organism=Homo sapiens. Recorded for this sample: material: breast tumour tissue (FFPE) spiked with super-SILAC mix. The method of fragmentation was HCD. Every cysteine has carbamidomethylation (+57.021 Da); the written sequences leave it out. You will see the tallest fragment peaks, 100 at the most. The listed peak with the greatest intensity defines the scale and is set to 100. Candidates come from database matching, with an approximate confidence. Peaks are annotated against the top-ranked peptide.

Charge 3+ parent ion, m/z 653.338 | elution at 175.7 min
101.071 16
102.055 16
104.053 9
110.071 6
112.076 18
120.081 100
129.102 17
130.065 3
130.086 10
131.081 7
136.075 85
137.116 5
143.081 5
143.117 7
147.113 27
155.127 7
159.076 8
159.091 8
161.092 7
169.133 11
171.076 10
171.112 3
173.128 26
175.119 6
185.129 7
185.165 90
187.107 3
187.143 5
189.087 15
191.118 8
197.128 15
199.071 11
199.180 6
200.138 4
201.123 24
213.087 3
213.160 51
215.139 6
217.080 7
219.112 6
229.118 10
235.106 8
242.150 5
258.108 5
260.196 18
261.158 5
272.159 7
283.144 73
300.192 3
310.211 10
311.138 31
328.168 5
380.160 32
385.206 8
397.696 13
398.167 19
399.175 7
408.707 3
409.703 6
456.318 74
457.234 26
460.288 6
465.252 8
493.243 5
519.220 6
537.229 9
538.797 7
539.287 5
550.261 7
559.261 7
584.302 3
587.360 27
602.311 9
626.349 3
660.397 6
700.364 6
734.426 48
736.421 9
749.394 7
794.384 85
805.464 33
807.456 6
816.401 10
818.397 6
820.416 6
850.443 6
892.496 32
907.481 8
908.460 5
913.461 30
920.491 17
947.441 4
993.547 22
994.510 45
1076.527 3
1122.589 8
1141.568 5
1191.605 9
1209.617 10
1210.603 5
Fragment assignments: 147.113 (y1 +K), 260.196 (y2 +L), 456.318 (y4 +PV), 587.360 (y5 +M), 734.426 (y6 +F), 805.464 (y7 +A), 892.496 (y8 +S), 993.547 (y9 +T), 1122.589 (y10 +E), 1209.617 (y11 +S), 213.160 (b2 +IV), 300.192 (b3 +S), 602.311 (b6 +TSN), 129.102 (y1-H2O), 130.086 (y1-NH3), 1191.605 (y11-H2O), 584.302 (b6-H2O), 818.397 (b8-H2O), 947.441 (b9-H2O), 185.165 (a2), 310.211 (PVL internal), 328.168 (MPV internal), 102.055 (imm. E), 104.053 (imm. M), 120.081 (imm. F)
Plausible peptides:
#1 IVSTSNFSETSAFMPVLK (confidence 0.99)
PTMs: none | Backbone bonds with an ion: 13 of 17 | Protein match: Protein transport protein Sec31A (SEC31A, O94979) | Position in protein: 1192-1209 | Species: Homo sapiens | Precursor neutral mass: 1956.992 Da